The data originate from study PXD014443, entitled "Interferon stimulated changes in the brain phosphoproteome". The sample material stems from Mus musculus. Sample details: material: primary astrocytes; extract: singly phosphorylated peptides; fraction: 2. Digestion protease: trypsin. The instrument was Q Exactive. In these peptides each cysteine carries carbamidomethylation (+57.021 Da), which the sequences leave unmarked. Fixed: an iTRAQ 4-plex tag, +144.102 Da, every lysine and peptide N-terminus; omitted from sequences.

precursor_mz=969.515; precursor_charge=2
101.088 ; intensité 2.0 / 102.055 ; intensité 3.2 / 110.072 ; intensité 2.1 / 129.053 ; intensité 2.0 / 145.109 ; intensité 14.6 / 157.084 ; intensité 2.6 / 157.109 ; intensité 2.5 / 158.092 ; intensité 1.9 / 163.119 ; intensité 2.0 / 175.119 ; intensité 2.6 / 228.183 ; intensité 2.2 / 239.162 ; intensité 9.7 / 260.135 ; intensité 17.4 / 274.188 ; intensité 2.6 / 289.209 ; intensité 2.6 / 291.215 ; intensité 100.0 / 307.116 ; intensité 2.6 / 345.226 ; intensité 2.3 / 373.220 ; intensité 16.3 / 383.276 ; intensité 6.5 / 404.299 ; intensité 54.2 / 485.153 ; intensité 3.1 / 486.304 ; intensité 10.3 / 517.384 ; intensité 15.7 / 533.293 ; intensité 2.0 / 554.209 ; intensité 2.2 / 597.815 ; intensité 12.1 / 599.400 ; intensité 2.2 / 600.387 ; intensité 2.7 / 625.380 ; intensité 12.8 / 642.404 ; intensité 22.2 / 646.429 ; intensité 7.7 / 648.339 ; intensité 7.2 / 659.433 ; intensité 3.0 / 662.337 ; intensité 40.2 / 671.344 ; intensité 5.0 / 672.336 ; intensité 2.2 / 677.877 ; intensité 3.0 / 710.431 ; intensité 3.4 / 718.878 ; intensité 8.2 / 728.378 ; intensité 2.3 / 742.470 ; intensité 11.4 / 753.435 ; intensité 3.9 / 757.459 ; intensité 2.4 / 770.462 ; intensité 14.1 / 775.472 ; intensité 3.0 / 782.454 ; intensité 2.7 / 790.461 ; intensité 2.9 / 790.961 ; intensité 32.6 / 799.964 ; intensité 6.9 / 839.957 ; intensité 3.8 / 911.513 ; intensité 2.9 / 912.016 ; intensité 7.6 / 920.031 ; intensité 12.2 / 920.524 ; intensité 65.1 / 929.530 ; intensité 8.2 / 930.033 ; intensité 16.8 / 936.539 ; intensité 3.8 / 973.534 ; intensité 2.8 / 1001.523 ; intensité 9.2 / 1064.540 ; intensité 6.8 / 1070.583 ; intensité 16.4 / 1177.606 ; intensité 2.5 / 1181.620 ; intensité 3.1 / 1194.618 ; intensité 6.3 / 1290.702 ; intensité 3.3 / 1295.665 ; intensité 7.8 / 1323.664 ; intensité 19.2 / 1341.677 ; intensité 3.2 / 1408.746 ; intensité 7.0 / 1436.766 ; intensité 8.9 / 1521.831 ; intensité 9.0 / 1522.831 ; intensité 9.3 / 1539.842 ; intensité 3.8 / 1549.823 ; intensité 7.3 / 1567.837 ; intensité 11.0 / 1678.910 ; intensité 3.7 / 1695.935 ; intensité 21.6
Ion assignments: Imm-E (102.06), whole tag (145.11), b1+ (260.14), y1-NH3+ (274.19), y1+ (291.22), a2+ (345.23), b2+ (373.22), internal IIR (383.28), y2+ (404.30), b3+ (486.30), y3+ (517.38), b8-H3PO4++ (533.29), b9-H3PO4++ (597.82), b4-NH3+ (625.38), b4+ (642.40), y4+ (646.43), b10-H3PO4++ (662.34), y10-H3PO4++ (677.88), b11-H3PO4++ (718.88), a5+ (742.47), b5-NH3+ (753.44), y5-H2O+ (757.46), b5+ (770.46), y5+ (775.47), y12-H3PO4++ (790.96), y12++ (839.96), parent-H3PO4++ (920.52), b7-H3PO4+ (936.54), y7-H3PO4+ (973.53), y8-H3PO4+ (1070.58), b9-H3PO4+ (1194.62), b10-H3PO4+ (1323.66), b11-H3PO4+ (1436.77), b12-H3PO4+ (1549.82), y12+ (1678.91)
Putative peptide: DIIRQPS(+79.97)EEEIIK
ID confidence: 0.99
Modifications: phosphorylation on S7 | Intensity explained: 71% | Cleavages seen: 10 of 12 | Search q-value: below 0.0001 | Species: Mus musculus | Measured neutral mass: 1937.015 Da